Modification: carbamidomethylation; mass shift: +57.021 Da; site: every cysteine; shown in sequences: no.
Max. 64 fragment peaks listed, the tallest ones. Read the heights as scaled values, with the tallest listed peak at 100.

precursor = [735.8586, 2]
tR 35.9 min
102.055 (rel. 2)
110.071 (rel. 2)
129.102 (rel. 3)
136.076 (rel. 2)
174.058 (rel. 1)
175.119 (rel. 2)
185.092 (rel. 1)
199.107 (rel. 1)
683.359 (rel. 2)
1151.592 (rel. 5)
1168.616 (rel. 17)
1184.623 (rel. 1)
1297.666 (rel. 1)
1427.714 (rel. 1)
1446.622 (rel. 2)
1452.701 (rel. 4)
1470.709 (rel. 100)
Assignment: [Acetyl]-MEPSGGGLGPGRGTR
Chance of being right: 0.60
Also possible: something else (confidence 0.40)
Annotation: 175.119 y1, 1168.616 y13, 1297.666 y14, 174.058 b1, 683.359 y7-NH3, 1151.592 y13-NH3, 1470.709 prec, 102.055 Imm-E

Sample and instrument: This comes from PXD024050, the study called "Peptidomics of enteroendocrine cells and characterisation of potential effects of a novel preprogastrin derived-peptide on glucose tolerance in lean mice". Taxon: Mus musculus. The samples were not digested with a protease. The instrument used was Q Exactive.